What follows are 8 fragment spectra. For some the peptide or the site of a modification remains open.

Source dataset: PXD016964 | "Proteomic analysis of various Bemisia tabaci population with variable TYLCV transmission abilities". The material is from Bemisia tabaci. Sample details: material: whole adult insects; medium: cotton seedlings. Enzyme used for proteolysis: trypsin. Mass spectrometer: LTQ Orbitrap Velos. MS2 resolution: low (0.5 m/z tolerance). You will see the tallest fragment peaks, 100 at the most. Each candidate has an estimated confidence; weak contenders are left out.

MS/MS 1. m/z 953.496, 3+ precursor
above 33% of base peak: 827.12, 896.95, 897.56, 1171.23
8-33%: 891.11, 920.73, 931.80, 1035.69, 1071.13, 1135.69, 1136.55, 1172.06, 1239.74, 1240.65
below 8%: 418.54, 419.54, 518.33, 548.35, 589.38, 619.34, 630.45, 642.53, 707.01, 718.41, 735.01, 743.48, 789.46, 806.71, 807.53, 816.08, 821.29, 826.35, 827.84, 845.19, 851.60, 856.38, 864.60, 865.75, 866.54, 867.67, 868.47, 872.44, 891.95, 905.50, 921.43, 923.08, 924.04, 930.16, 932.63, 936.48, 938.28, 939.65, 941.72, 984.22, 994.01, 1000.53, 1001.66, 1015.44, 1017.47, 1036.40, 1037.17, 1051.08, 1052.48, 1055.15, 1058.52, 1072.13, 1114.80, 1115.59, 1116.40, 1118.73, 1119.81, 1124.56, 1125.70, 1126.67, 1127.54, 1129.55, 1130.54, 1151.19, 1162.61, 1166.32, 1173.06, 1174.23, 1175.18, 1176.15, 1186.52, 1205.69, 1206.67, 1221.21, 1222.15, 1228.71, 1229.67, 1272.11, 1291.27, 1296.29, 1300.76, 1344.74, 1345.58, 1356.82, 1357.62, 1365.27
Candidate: VAPIHAEAPEFVEMSVEQEILVTGIK plus a sodium ion in place of a proton (+21.982 Da), site not determined, probability 90%
Protein's organism: Bemisia tabaci
Fragment matches:
  872.44 y8
  1000.53 y9
  1129.55 y10
  1228.71 y11
  1035.69 y18++
  1071.13 y19++
  1135.69 y20++
  1171.23 y21++
  1239.74 y22++
  827.12 y22+++
  1296.29 y23++
  1344.74 y24++
  896.95 y24+++
  518.33 b5
  589.38 b6
  718.41 b7
  789.46 b8
  707.01 b13++
  994.01 b18++
  1058.52 b19++
  1221.21 b22++
  1356.82 b25++
  868.47 b9-H2O
  920.73 y25+++ or b17-H2O++
  1001.66 y9 13C
  1130.54 y10 13C
  1229.67 y11 13C

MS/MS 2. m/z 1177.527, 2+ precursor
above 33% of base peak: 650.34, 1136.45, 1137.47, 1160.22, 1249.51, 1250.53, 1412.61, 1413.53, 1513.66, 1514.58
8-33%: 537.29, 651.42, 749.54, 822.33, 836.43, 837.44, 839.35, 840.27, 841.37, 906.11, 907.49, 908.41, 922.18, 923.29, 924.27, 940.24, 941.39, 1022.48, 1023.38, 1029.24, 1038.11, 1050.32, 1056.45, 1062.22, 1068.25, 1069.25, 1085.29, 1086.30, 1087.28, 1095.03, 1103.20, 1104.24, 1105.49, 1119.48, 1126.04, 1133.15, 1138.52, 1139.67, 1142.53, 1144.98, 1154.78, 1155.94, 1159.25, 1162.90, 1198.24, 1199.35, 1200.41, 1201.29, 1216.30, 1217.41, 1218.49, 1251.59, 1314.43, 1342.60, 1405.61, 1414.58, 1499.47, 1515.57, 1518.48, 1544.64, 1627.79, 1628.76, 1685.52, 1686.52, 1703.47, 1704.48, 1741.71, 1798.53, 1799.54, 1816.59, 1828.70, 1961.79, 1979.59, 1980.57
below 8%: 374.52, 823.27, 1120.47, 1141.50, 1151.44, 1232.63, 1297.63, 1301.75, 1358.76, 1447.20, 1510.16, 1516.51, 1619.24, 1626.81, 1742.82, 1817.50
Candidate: C[+47.9847]EDMSNLTYLNDASVLYNLK, probability 65%
Fragment matches:
  537.29 y4
  650.34 y5
  749.54 y6
  836.43 y7
  907.49 y8
  1022.48 y9
  1136.45 y10
  1249.51 y11
  1412.61 y12
  1513.66 y13
  1626.81 y14
  1447.20 b12
  1518.48 b13
  1119.48 y10-NH3
  1232.63 y11-NH3
  1314.43 b11-H2O
  1686.52 b15-H2O
  651.42 y5 13C
  1023.38 y9 13C
  1120.47 y10-NH3 13C
  1137.47 y10 13C

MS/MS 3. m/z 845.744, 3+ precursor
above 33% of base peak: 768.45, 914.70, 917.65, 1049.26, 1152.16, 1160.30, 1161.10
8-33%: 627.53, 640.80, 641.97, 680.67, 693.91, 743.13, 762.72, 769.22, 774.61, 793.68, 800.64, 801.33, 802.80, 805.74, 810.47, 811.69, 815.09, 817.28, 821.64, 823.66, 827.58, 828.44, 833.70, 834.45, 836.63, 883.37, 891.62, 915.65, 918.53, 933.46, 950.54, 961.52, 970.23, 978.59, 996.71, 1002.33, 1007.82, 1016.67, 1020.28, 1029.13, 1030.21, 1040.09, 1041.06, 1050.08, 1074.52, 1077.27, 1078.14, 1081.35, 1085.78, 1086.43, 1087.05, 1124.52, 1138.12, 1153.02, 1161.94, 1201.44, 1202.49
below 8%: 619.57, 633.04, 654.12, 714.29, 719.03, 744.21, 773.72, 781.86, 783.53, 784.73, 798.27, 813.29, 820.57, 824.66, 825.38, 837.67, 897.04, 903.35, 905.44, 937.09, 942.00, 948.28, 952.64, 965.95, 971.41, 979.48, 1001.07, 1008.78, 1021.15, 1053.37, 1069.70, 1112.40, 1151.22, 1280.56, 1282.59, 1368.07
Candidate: TLC[+45.9877]N[+0.9840]TQEVDGFPSLFLYIDGKK, probability 65%; else TLC[+45.9877]NTQEVDGFPSLFLYIDGKK at M+1, probability 10%
Fragment matches, taking the likeliest candidate:
  836.63 y7
  640.80 y11++
  743.13 y13++
  800.64 y14++
  914.70 y16++
  978.59 y17++
  1029.13 y18++
  1161.10 y20++
  1152.16 y20-H2O++

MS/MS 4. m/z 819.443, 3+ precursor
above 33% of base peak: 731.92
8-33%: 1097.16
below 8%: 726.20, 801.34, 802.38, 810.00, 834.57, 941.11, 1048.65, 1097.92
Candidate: YVPSQGGVGVENAQLKPQPPVYK at M+1, probability 60%
Fragment matches:
  834.57 y15++
  941.11 y18++
  1097.16 y21++
  731.92 y21+++

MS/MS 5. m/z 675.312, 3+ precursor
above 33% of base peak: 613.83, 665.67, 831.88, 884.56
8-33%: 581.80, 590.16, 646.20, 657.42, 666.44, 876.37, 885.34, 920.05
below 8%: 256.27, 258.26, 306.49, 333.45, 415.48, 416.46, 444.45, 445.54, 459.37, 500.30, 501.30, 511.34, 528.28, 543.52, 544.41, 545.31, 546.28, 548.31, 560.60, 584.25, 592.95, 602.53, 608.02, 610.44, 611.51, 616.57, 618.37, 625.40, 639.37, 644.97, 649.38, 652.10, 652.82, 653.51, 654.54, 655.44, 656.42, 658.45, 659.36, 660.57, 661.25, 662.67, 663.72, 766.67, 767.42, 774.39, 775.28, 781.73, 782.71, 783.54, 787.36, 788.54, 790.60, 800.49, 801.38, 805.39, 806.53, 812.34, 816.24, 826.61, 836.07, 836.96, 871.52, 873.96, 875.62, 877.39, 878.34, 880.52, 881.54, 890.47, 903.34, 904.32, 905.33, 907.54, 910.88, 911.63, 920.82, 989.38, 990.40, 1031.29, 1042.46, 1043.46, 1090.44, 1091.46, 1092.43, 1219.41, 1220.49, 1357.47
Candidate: SPAPANKPTQQEISDYC[+45.9877]K at M+1, probability 99%
PTMs: methylthio (MMTS) blocking on C17
Matched intensity: 36%
Protein's organism: Bemisia tabaci
Order not fixed by the main ion series: N6-Q10, E12-I13, S14-K18
Fragment matches:
  661.25 y5
  903.34 y7
  1031.29 y8
  800.49 y13++
  836.07 y14++
  884.56 y15++
  590.16 y15+++
  920.05 y16++
  613.83 y16+++
  646.20 y17+++
  256.27 b3
  876.37 y15-NH3++

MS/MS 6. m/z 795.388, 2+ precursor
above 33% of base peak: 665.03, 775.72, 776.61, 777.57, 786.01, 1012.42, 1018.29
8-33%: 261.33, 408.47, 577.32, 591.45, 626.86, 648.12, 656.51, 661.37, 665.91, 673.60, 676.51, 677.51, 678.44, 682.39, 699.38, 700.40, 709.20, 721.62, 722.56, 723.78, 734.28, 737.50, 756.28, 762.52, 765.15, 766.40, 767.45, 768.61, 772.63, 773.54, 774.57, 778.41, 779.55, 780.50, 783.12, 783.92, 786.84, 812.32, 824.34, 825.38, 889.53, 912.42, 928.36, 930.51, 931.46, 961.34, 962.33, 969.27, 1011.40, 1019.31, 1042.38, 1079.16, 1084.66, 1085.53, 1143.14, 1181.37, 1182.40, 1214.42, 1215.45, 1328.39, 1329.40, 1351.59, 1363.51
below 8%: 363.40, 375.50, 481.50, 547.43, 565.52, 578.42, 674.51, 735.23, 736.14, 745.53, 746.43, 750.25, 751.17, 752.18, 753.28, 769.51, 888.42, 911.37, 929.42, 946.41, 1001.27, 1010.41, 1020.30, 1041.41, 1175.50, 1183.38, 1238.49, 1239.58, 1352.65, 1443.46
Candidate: FLFYGHYNTANNK at M+1, probability 99%
PTMs: none
Matched intensity: 32%
Order not fixed by the main ion series: F1-F3, T9-A10, N11-K13
Fragment matches:
  661.37 y6
  824.34 y7
  961.34 y8
  1018.29 y9
  1181.37 y10
  765.15 b6
  928.36 b7
  1042.38 b8
  1214.42 b10
  1001.27 y9-NH3
  665.03 y11++ or b11++
  1328.39 y11 or b11
  786.01 p-H2O++
  825.38 y7 13C
  929.42 b7 13C
  962.33 y8 13C
  1019.31 y9 13C
  1182.40 y10 13C

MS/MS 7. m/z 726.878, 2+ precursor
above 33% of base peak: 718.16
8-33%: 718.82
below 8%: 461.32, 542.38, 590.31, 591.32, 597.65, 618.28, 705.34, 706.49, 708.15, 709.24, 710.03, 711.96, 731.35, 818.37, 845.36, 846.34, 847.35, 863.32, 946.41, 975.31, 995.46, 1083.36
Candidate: QLQHQLN[+0.9840]EVQSK, probability 98%
PTMs: deamidation on N7
Matched intensity: 86%
Protein's organism: Bemisia tabaci
Order not fixed by the main ion series: Q1-Q5, V9-K12
Fragment matches:
  461.32 y4
  590.31 y5
  705.34 y6
  818.37 y7
  863.32 b7
  618.28 b5-NH3
  845.36 b7-H2O
  846.34 b7-NH3
  718.16 p-H2O++
  718.82 p-NH3++
  591.32 y5 13C
  706.49 y6 13C
  847.35 b7-NH3 13C

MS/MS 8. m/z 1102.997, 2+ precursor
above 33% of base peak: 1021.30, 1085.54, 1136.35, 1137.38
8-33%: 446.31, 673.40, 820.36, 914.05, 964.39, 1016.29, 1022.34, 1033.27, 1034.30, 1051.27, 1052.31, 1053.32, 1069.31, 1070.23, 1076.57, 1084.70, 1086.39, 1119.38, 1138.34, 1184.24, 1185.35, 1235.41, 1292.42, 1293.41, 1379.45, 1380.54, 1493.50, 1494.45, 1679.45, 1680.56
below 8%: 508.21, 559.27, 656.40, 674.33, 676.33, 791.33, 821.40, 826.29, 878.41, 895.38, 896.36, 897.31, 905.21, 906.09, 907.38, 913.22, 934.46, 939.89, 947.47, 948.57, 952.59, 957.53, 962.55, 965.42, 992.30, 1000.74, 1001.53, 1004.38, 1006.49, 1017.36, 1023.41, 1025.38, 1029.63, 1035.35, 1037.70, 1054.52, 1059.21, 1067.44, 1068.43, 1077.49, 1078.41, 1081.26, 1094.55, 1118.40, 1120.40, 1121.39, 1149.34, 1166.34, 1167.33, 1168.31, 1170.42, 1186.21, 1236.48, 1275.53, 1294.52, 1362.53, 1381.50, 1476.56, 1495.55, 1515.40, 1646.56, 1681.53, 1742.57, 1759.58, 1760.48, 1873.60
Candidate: FGSSFGENSGVN[+0.9840]GGSFNLNQGK, probability 99%
PTMs: deamidation on N12
Matched intensity: 66%
Protein's organism: Bemisia tabaci
Order not fixed by the main ion series: F1-G2, G6-E7, F16-N17, Q20-K22
Fragment matches:
  559.27 y5
  820.36 y7
  907.38 y8
  964.39 y9
  1021.30 y10
  1136.35 y11
  1235.41 y12
  1292.42 y13
  1379.45 y14
  1493.50 y15
  1679.45 y17
  914.05 y18++
  1000.74 y20++
  826.29 b8
  913.22 b9
  1069.31 b11
  1184.24 b12
  1646.56 b17
  1759.58 b18
  1873.60 b19
  1004.38 y10-NH3
  1118.40 y11-H2O
  1119.38 y11-NH3
  1362.53 y14-NH3
  1476.56 y15-NH3
  1051.27 b11-H2O
  1052.31 b11-NH3
  1166.34 b12-H2O
  1167.33 b12-NH3
  1515.40 b16-NH3
  1742.57 b18-NH3
  821.40 y7 13C
  965.42 y9 13C
  1022.34 y10 13C
  1053.32 b11-NH3 13C
  1070.23 b11 13C
  1120.40 y11-NH3 13C
  1137.38 y11 13C
  1168.31 b12-NH3 13C
  1185.35 b12 13C
  1236.48 y12 13C
  1293.41 y13 13C
  1380.54 y14 13C
  1494.45 y15 13C
  1680.56 y17 13C
  1760.48 b18 13C